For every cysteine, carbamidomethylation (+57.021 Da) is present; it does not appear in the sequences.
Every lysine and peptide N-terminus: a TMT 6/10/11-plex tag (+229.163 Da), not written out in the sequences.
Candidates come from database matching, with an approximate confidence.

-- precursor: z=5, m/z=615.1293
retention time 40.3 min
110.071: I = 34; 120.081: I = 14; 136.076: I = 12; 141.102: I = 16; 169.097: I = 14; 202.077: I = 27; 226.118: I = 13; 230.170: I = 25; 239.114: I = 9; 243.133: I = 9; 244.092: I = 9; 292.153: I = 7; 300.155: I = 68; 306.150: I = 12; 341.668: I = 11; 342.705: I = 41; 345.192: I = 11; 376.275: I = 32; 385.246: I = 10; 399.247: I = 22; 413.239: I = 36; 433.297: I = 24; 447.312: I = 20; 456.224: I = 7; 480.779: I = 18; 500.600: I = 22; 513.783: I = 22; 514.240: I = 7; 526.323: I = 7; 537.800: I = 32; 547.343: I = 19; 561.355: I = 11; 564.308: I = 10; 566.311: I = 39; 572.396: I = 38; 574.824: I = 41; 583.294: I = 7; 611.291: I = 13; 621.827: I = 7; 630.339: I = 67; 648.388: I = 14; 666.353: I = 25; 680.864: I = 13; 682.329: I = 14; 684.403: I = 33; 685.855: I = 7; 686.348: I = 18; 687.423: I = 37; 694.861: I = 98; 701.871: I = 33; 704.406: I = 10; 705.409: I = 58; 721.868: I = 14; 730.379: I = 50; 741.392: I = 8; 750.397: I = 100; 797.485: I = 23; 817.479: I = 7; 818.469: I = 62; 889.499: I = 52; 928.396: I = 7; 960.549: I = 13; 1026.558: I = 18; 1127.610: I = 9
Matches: {"GFLHLYNGQEAIPAGFTHAMDLT[Dehydrated]K": "high, 90%"}
Formula: C136[13C]8H217N33[15N]2O37S
Theoretical neutral mass: 3070.6104 Da
Error: -0.1 ppm
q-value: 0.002
Order not fixed by the main ion series: G1-L3, G15-F16, L22-T23
Matched peaks:
y12++: 750.397
b10++: 694.861
b9++: 630.339
y5: 818.469
y6: 889.499
b11++: 730.379
b4++: 342.705
b8++: 566.311
y3: 572.396
y4: 687.423
immonium H: 110.071
b4: 684.403
y11++: 701.871
y1: 376.275
b7++: 537.800
y10++: 666.353
whole tag: 230.170
b5: 797.485
y7++: 513.783
b5++: 399.247
y12+++: 500.600
b3: 547.343
b10-NH3++: 686.348
b6++: 480.779
y7: 1026.558
PA-CO internal: 141.102
immonium F: 120.081
PA internal: 169.097
b11-NH3++: 721.868
PAG internal: 226.118
PAGFTH internal: 611.291
b6: 960.549
immonium Y: 136.076
y8++: 564.308
TH internal: 239.114
y8: 1127.610
y12-H2O++: 741.392
b9-NH3++: 621.827
b10-H2O++: 685.855

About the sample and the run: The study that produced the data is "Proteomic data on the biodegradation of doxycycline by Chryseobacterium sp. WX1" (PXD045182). The specimen is from Chryseobacterium sp. P567. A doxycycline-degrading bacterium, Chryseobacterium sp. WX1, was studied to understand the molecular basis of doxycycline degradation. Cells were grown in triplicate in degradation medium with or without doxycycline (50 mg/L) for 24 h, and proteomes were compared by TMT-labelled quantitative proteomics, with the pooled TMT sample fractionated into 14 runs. Recorded for this sample: strain: WX1; material: cells; time: 24 h; medium: doxycycline degradation medium. Peptides were produced with trypsin as the protease. Acquired on Orbitrap Exploris 480 with HCD.